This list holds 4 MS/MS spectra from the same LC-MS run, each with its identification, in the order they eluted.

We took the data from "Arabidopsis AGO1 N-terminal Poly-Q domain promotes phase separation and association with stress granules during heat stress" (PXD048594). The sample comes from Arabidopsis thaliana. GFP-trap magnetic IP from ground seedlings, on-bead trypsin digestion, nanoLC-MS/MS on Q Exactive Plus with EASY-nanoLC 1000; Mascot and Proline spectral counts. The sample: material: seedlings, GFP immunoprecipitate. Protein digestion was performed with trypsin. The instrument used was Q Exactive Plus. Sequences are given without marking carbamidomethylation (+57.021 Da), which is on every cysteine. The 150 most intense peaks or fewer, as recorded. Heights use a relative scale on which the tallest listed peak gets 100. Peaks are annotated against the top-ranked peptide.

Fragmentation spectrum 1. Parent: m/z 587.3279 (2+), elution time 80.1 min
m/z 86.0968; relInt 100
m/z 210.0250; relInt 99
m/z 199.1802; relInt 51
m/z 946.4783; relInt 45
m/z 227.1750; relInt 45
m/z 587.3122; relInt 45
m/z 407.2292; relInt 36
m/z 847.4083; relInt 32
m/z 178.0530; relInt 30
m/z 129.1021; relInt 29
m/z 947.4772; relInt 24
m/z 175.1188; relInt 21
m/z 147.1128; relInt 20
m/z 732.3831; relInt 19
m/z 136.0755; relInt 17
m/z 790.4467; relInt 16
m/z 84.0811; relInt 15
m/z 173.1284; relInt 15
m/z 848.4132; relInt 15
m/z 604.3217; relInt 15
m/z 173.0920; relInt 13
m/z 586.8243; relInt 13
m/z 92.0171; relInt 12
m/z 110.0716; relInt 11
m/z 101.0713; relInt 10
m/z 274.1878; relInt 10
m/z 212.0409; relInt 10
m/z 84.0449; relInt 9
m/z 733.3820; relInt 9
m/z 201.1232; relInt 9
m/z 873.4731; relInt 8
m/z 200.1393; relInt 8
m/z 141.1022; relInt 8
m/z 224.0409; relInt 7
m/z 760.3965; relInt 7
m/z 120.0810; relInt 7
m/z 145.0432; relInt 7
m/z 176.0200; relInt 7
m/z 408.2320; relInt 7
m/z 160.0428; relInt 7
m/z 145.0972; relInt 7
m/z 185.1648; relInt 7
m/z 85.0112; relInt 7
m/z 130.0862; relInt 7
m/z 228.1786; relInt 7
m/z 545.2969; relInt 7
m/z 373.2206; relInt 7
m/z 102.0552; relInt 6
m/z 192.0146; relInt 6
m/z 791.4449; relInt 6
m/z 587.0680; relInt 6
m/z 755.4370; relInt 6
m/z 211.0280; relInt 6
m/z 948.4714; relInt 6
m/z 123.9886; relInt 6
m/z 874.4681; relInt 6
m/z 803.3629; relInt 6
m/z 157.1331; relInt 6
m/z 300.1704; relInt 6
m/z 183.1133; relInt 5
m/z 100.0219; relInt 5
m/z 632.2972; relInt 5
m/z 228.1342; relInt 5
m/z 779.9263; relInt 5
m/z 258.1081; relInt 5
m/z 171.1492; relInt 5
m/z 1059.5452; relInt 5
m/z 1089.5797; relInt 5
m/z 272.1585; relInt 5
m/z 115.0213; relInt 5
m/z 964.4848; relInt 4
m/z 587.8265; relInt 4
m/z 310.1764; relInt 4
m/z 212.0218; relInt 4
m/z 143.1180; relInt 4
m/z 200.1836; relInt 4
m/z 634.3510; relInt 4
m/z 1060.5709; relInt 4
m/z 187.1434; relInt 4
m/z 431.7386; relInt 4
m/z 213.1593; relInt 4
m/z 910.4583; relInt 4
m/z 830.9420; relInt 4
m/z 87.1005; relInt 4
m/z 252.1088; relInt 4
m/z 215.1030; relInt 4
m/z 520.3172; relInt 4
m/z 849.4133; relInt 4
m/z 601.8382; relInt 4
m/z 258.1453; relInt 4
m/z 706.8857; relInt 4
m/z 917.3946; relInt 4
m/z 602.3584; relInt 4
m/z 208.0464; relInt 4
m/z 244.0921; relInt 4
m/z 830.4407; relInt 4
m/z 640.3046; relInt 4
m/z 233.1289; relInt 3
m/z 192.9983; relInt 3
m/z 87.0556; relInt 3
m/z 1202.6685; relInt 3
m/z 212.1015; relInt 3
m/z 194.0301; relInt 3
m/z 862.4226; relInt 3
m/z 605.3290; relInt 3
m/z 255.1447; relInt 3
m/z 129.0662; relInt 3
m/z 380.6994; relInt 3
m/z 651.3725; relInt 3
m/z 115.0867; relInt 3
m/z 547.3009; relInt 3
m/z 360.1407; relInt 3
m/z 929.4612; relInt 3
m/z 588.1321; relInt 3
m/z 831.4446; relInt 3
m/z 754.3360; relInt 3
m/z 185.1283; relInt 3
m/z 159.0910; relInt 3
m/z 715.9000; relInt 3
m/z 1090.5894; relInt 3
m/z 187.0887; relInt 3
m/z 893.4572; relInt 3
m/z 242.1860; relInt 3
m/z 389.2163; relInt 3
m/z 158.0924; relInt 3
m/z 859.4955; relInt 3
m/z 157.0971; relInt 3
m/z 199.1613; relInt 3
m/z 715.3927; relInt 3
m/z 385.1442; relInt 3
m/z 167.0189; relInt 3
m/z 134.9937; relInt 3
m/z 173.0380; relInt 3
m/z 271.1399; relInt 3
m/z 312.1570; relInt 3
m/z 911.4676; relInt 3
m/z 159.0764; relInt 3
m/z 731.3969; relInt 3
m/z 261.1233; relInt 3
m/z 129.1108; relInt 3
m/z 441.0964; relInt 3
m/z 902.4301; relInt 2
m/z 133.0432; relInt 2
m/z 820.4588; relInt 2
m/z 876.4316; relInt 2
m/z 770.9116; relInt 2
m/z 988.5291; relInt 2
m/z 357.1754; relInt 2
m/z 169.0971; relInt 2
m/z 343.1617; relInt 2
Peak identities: 175.12 y1 | 274.19 y2 | 547.30 y4 | 604.32 y5 | 732.38 y6 | 847.41 y7 | 946.48 y8 | 227.18 b2 | 158.09 y1-17 | 929.46 y8-17 | 199.18 a2 | 586.82 precursor^2 | 343.16 internal VDQ | 84.04 immonium Q-17 | 86.10 immonium L/I | 101.07 immonium Q | 133.04 immonium C(cam) | 87.10 immonium L/I 13C | 200.18 a2 13C | 228.18 b2 13C | 605.33 y5 13C | 733.38 y6 13C | 848.41 y7 13C | 849.41 y7 13C2 | 947.48 y8 13C
Putative peptide: ILVDQGCIVR picked at isotope +1 0.99
Chemical formula: C50H89N15O15S
Theoretical neutral mass: 1171.6383 Da
Observed mass: 1172.641 Da (M+1 peak)

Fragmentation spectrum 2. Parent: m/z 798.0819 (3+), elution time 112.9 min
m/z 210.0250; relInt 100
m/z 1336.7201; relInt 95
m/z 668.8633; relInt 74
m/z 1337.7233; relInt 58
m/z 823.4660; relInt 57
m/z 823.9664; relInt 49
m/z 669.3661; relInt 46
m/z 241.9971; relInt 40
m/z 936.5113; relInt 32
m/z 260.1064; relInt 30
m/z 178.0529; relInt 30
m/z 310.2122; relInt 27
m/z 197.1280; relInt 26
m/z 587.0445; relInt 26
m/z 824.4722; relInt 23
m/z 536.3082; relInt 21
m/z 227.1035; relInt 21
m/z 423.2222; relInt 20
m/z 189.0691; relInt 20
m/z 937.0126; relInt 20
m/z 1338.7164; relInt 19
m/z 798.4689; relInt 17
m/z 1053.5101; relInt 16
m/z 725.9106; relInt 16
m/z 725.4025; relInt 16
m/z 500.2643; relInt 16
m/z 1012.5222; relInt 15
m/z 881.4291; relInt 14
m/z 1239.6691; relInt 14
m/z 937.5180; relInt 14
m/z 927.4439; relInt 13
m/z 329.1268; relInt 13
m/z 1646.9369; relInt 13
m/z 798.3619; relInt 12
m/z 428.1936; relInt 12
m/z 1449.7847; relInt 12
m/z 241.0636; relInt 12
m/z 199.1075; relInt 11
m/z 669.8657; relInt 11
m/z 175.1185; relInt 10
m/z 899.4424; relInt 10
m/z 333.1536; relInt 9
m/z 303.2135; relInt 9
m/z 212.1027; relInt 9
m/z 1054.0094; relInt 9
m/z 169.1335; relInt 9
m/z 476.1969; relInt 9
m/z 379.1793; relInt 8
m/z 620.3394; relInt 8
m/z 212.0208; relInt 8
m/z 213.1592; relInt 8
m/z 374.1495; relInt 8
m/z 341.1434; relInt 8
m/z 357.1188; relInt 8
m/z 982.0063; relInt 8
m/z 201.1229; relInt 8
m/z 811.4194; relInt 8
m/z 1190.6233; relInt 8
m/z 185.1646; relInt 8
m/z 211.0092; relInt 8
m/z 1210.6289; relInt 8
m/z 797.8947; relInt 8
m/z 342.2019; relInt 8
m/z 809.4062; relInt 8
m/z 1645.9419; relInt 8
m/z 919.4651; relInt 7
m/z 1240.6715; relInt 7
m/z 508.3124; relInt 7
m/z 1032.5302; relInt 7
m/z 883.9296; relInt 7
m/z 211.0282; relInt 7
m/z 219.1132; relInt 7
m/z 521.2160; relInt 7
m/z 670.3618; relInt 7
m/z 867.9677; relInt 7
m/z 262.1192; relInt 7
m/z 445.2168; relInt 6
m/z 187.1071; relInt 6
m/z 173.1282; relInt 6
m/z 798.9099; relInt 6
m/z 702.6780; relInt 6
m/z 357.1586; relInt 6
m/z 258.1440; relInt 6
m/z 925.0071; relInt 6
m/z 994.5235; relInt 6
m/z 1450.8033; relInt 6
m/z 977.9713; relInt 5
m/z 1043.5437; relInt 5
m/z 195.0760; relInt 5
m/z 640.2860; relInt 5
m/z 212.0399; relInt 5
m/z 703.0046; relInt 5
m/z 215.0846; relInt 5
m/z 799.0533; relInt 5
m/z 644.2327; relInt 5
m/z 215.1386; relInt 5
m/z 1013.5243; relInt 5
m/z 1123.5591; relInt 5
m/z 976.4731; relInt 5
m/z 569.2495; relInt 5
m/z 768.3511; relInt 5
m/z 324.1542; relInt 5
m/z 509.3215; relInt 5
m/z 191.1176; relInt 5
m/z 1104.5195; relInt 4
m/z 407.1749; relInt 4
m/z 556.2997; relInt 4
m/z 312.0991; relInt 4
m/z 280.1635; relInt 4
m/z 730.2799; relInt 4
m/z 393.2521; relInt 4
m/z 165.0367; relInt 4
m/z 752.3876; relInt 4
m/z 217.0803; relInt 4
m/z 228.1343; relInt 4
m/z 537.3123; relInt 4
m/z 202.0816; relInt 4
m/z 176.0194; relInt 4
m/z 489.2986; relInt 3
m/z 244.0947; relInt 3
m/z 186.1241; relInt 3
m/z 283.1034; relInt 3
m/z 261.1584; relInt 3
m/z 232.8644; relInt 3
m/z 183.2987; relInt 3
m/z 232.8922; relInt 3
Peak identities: 1043.54 y9 | 1239.67 y11 | 620.34 y11^2 | 1336.72 y12 | 668.86 y12^2 | 725.40 y13^2 | 1645.94 y15 | 823.47 y15^2 | 936.51 y17^2 | 189.07 b2 | 260.11 b3 | 407.17 b4 | 521.22 b5 | 1123.56 b21^2 | 258.14 y2-18 | 730.28 b7-17 | 379.18 a4 | 310.21 internal PVL | 324.15 internal PEP | 333.15 internal AFN | 341.14 internal NPE | 423.22 internal PEPV | 536.31 internal PEPVL | 537.31 internal PEPVL 13C | 669.37 y12^2 13C | 669.87 y12^2 13C2 | 670.36 y12^2 13C3 | 725.91 y13^2 13C | 823.97 y15^2 13C | 824.47 y15^2 13C2 | 937.01 y17^2 13C | 937.52 y17^2 13C2 | 1240.67 y11 13C | 1337.72 y12 13C | 1338.72 y12 13C2 | 1646.94 y15 13C
Putative peptide: GMAFNPEPVLPPVSARPEQVEK 0.90
Chemical formula: C107H170N28O32S
Theoretical neutral mass: 2391.2257 Da
Observed mass: 2391.224 Da
Cleavage: one end was not made by the enzyme

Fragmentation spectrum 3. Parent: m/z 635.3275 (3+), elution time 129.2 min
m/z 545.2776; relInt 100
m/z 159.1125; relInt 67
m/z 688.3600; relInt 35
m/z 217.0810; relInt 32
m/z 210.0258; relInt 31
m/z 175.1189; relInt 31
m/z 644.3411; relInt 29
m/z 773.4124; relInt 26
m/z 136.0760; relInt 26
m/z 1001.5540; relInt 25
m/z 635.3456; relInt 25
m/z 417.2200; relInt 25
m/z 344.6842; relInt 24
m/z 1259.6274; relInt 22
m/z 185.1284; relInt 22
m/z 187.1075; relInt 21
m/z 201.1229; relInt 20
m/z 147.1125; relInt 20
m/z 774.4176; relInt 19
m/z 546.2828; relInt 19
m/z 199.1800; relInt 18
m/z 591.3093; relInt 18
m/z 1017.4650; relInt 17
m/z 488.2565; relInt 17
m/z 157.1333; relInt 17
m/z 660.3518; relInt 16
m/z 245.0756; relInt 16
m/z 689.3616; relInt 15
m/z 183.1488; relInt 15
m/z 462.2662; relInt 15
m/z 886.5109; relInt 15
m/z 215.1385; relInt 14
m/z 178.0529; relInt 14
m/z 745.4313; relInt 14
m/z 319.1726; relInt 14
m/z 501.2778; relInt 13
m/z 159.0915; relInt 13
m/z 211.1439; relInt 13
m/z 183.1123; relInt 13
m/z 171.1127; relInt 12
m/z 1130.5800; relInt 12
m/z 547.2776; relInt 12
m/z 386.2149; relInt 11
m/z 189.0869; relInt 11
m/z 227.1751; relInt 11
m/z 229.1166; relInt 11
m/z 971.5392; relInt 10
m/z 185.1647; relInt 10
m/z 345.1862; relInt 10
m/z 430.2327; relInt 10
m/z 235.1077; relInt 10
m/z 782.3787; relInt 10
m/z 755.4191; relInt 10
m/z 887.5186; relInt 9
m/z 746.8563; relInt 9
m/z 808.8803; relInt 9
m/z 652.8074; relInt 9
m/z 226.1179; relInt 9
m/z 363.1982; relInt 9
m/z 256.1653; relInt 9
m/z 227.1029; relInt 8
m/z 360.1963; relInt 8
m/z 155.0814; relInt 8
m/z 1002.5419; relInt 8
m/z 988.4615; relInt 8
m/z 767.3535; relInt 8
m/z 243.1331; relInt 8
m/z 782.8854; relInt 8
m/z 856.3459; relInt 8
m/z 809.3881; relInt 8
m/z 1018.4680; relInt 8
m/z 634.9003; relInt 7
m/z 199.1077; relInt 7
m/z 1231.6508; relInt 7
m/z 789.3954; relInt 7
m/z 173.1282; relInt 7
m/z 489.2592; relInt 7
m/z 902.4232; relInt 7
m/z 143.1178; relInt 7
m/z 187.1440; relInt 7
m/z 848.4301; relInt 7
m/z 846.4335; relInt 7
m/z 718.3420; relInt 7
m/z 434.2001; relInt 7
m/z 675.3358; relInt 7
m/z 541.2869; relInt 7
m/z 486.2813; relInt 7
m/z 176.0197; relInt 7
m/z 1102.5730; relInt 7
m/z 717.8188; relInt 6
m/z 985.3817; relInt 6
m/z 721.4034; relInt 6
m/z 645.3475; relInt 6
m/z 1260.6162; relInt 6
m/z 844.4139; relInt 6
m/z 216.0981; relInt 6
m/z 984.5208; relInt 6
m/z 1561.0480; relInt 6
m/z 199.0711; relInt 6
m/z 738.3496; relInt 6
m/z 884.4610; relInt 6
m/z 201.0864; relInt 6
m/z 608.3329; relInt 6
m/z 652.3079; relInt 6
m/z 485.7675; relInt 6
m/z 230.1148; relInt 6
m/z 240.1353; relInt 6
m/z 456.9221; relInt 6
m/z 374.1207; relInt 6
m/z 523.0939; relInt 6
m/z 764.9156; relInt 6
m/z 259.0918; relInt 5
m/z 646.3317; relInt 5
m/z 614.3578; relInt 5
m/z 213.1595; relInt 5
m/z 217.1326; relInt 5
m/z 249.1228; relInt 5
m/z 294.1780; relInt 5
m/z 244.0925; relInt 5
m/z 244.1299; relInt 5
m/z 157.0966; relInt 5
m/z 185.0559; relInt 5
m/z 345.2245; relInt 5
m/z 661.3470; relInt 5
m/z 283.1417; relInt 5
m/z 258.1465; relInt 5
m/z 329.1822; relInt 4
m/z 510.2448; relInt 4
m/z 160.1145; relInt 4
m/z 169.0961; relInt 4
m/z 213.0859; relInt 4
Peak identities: 175.12 y1 | 360.20 y3 | 417.22 y4 | 488.26 y5 | 545.28 y6 | 644.34 y7 | 902.42 y9 | 1017.47 y10 | 660.35 b5 | 886.51 b7 | 1001.55 b8 | 501.28 b8^2 | 1130.58 b9 | 1259.63 b10 | 755.42 b6-18 | 984.52 b8-17 | 249.12 a2 | 374.12 internal DEE | 489.26 y5 13C | 546.28 y6 13C | 645.35 y7 13C | 887.52 b7 13C | 1018.47 y10 13C
Putative peptide: EFRINLLDEEVGAGGQR picked at isotope +1 0.99
Chemical formula: C81H131N25O28
Theoretical neutral mass: 1901.9595 Da
Observed mass: 1902.961 Da (M+1 peak)

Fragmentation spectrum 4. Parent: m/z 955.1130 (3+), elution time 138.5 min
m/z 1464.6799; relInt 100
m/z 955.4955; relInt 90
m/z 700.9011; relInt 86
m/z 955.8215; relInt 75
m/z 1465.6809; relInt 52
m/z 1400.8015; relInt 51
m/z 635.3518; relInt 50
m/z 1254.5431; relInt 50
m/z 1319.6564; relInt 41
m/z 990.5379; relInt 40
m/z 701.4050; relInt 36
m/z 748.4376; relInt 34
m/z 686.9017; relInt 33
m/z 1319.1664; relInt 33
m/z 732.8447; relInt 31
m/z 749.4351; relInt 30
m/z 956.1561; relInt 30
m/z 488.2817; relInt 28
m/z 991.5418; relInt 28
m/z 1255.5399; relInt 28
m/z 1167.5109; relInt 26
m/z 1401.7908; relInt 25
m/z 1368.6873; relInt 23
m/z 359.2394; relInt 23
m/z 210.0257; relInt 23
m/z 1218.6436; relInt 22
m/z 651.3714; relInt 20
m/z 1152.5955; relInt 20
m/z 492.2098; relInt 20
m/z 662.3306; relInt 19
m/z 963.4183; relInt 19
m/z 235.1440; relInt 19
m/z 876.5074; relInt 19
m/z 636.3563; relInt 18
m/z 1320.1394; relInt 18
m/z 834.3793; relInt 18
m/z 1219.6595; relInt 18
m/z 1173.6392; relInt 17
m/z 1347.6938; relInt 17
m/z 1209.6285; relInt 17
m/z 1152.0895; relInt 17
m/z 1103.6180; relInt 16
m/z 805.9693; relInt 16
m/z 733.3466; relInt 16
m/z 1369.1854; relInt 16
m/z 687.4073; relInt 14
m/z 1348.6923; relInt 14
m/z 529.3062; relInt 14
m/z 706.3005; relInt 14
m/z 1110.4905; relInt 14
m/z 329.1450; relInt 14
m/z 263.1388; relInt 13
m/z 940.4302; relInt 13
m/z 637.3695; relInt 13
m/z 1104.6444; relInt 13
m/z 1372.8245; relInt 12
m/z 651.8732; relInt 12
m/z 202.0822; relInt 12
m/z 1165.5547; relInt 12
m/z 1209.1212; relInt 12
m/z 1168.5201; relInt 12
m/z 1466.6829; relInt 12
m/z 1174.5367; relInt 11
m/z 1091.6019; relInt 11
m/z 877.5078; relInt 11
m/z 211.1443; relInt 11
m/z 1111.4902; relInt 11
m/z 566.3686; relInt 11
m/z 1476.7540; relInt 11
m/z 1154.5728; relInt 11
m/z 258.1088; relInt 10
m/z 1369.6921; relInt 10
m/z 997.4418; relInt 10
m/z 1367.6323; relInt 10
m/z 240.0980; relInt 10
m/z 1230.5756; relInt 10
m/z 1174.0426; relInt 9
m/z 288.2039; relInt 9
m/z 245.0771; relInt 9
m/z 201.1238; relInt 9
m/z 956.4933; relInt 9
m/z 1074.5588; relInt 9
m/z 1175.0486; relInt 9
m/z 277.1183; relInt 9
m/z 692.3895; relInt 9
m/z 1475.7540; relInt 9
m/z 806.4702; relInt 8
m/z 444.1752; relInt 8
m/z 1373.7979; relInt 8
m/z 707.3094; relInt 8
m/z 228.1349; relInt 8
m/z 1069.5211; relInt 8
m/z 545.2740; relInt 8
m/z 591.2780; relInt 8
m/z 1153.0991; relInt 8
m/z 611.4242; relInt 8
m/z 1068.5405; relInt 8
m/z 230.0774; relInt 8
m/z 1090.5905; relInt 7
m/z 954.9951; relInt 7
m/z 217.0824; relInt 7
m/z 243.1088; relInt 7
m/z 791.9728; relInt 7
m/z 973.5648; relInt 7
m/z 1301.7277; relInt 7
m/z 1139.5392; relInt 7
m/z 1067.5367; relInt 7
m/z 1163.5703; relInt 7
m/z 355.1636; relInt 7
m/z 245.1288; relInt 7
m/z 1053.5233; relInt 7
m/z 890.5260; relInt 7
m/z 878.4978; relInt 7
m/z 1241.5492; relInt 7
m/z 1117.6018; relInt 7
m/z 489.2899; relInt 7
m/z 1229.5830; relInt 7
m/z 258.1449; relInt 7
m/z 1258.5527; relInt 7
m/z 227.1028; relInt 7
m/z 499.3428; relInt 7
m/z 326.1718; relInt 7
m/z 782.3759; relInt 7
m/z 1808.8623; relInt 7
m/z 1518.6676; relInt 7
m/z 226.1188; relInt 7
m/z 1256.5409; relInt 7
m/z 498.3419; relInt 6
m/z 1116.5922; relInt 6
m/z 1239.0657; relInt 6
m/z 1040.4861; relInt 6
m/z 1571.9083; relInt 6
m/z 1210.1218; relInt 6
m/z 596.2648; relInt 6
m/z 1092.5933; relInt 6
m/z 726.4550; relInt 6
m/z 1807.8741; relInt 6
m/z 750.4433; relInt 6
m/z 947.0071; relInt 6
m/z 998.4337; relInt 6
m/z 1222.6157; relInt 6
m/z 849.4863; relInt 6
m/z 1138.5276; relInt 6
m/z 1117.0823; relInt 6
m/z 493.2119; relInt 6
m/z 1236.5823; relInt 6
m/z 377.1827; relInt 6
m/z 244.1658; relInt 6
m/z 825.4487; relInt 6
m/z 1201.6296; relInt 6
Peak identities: 288.20 y2 | 359.24 y3 | 488.28 y4 | 635.35 y5 | 748.44 y6 | 876.51 y7 | 990.54 y8 | 1103.62 y9 | 1218.64 y10 | 1347.69 y11 | 1475.75 y12 | 263.14 b2 | 377.18 b3 | 492.21 b4 | 591.28 b5 | 706.30 b6 | 997.44 b8 | 1258.55 b11 | 1201.63 y10-17 | 245.13 b2-18 | 235.14 a2 | 243.11 internal QGG | 329.15 internal VND | 444.18 internal NDVD | 489.29 y4 13C | 493.21 b4 13C | 636.36 y5 13C | 707.31 b6 13C | 749.44 y6 13C | 750.44 y6 13C2 | 877.51 y7 13C | 991.54 y8 13C | 1348.69 y11 13C | 1476.75 y12 13C
Putative peptide: YVNDVDYQGGFEQEDLNQLFEAIR picked at isotope +1 0.99
Chemical formula: C127H184N32O44
Theoretical neutral mass: 2861.3144 Da
Observed mass: 2862.317 Da (M+1 peak)